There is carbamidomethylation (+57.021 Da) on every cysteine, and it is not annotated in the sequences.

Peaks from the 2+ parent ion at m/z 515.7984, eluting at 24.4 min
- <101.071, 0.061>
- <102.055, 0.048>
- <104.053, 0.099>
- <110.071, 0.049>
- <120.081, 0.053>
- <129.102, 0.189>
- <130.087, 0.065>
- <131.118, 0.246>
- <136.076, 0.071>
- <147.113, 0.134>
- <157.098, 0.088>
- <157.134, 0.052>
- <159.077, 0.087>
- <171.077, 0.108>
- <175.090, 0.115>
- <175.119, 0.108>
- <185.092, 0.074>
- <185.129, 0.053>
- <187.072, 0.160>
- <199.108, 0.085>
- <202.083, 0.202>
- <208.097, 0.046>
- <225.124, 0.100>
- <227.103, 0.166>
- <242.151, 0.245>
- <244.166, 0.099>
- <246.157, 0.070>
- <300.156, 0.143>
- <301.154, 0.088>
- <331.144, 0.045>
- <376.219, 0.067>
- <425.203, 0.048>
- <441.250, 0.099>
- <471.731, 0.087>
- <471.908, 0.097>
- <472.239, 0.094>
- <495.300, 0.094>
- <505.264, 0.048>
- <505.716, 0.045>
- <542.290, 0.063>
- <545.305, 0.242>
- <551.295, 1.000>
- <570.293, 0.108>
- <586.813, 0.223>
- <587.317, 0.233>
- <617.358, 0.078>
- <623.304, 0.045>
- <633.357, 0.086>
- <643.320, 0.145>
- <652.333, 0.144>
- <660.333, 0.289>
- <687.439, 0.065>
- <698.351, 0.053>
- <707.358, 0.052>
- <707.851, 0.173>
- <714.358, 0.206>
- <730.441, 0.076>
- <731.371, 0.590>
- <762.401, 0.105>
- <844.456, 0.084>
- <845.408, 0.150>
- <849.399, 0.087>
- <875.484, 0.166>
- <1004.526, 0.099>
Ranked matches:
1. SNVLLDK[+43.0058]AK, weak
Neutral mass: 1029.582 Da
Assigned peaks: b2 202.083, y1-H2O 129.102, y1 147.113, b3 301.154, y5 617.358, y6 730.441, y1-NH3 130.087

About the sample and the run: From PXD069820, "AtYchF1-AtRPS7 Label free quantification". Sampled organism(s): Arabidopsis thaliana. Experimental condition: material: whole seedlings; time: 11 days old. Peptides were produced with trypsin as the protease. Setup: Orbitrap Fusion Lumos, HCD.